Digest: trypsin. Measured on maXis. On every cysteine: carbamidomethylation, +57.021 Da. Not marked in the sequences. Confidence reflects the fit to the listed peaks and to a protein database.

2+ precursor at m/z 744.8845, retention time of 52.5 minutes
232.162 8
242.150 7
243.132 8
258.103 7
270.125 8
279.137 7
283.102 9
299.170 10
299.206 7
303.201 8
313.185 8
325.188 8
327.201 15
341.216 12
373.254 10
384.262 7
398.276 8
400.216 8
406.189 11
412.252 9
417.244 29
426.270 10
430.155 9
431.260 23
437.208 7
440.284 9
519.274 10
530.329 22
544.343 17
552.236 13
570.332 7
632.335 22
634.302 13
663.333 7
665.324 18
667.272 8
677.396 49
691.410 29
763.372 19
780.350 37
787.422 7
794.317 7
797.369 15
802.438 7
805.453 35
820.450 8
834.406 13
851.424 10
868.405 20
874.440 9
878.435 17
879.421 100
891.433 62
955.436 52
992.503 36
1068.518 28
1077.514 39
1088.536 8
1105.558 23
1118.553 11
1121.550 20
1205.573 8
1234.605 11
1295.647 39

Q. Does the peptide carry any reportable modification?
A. None.

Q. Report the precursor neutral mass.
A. 1487.754 Da, found by subtracting 1.00728 from the m/z and multiplying the difference by 2.

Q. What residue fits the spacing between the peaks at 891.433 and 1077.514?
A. The two peaks differ by 186.081; this matches tryptophan (W), residue mass 186.079.

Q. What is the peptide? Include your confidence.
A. LGIQWGAMGSDVVR 0.99

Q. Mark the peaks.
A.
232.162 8 ?
242.150 7 ?
243.132 8 ?
258.103 7 ?
270.125 8 ?
279.137 7 ?
283.102 9 ?
299.170 10 ?
299.206 7 ?
303.201 8 ?
313.185 8 ?
325.188 8 ?
327.201 15 ?
341.216 12 ?
373.254 10 y3
384.262 7 a4
398.276 8 ?
400.216 8 ?
406.189 11 ?
412.252 9 b4
417.244 29 ?
426.270 10 ?
430.155 9 ?
431.260 23 ?
437.208 7 y9-H2O++
440.284 9 ?
519.274 10 ?
530.329 22 ?
544.343 17 ?
552.236 13 ?
570.332 7 ?
632.335 22 y6
634.302 13 ?
663.333 7 ?
665.324 18 ?
667.272 8 ?
677.396 49 ?
691.410 29 ?
763.372 19 y7
780.350 37 ?
787.422 7 ?
794.317 7 ?
797.369 15 ?
802.438 7 ?
805.453 35 ?
820.450 8 ?
834.406 13 y8
851.424 10 ?
868.405 20 ?
874.440 9 ?
878.435 17 ?
879.421 100 ?
891.433 62 y9
955.436 52 ?
992.503 36 ?
1068.518 28 ?
1077.514 39 y10
1088.536 8 ?
1105.558 23 ?
1118.553 11 ?
1121.550 20 ?
1205.573 8 y11
1234.605 11 ?
1295.647 39 ?

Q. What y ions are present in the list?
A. y3, y6, y7, y8, y9, y10 and y11.